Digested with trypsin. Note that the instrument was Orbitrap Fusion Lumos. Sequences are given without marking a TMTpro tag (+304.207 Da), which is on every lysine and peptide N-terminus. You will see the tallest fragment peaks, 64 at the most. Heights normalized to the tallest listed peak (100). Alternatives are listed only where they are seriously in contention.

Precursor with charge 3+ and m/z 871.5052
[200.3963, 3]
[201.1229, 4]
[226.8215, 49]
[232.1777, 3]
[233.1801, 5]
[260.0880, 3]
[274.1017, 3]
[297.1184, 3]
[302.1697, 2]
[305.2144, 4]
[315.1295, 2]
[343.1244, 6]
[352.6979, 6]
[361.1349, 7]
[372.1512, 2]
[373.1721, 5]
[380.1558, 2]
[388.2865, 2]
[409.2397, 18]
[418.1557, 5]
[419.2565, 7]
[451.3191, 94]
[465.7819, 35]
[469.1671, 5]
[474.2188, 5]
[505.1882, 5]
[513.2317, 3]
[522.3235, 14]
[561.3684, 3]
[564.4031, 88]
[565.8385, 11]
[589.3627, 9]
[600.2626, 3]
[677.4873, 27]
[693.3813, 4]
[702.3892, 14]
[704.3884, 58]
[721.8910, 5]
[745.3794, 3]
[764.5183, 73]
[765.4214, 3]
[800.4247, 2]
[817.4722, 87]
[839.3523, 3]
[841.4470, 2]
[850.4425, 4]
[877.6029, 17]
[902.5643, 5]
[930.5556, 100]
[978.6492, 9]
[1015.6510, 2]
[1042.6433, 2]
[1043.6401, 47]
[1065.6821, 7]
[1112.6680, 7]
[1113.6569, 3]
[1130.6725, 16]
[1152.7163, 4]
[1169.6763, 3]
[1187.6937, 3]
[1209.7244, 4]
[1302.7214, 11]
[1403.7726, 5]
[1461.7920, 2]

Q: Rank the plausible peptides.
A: NGLDLILSGDTGSSTISLLK
P(correct): 99%

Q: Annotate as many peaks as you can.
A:
451.3191: y1
564.4031: y2
677.4873: y3
764.5183: y4
877.6029: y5
978.6492: y6
1065.6821: y7
1152.7163: y8
1209.7244: y9
419.2565: b1
589.3627: b3
704.3884: b4
817.4722: b5
930.5556: b6
1043.6401: b7
1130.6725: b8
1187.6937: b9
1302.7214: b10
1403.7726: b11
1112.6680: b8-H2O
1169.6763: b9-H2O
561.3684: a3
902.5643: a6
1015.6510: a7
201.1229: int(LS)
260.0880: int(SGD)
274.1017: int(GDT)
302.1697: int(STI)
361.1349: int(SGDT)
373.1721: int(LSGD)
305.2144: cleaved tag

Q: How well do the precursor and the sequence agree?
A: We calculate m/z 871.5049, so the error is +0.3 ppm.